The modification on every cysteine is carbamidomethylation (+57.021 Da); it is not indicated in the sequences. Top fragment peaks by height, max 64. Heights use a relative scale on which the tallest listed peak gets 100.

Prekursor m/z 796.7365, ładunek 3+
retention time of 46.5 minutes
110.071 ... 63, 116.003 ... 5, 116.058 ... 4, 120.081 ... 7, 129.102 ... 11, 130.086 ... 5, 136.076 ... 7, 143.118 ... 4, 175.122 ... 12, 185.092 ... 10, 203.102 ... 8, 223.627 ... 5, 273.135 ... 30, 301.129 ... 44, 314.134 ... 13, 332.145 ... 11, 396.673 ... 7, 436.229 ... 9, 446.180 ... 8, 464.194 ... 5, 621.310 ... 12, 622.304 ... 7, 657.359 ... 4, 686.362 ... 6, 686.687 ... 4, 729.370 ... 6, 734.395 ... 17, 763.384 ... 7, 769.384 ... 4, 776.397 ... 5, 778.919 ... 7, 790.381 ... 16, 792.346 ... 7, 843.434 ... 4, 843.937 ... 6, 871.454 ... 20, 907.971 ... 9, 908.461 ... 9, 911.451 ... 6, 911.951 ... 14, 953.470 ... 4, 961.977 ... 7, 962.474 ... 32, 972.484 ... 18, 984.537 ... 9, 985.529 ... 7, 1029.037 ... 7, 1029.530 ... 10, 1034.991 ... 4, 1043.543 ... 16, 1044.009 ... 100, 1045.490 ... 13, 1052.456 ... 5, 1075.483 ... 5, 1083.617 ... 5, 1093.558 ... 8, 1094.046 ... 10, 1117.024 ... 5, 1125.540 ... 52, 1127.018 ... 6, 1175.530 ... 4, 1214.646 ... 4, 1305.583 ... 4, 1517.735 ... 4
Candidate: TTEIEEEKDVMVLHINNFAR (0.99)
Mods: none | Precursor mass error: +3.6 ppm | Cleavages seen: 14 of 19 | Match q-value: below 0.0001 | Residues whose order the peaks leave open: K8-D9, N16-A19
Peaks accounted for: [(110.071, "H immonium"), (871.454, "y7"), (972.484, "y16^2+"), (734.395, "y6"), (314.134, "b3-H2O"), (621.310, "y5"), (175.122, "y1"), (332.145, "b3"), (1029.530, "y17^2+ 13C"), (185.092, "b2-H2O"), (984.537, "y8"), (436.229, "y7^2+"), (907.971, "y15^2+"), (1093.558, "y18^2+"), (203.102, "b2"), (778.919, "y13^2+"), (1029.037, "y17^2+"), (120.081, "F immonium"), (729.370, "y18^3+"), (843.937, "y14^2+ 13C"), (1075.483, "b9"), (1083.617, "y9"), (1517.735, "b13"), (657.359, "y11^2+"), (1305.583, "b11"), (1214.646, "y10"), (843.434, "y14^2+")]

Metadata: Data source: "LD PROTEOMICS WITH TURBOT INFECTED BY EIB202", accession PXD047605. Species: Scophthalmus maximus. Conditions of this sample: material: liver lipid droplets; time: 48 hours post-injection; treatment: PBS injection (control). The peptides result from digestion with trypsin. Mass spectrometer Q Exactive HF, fragmentation HCD.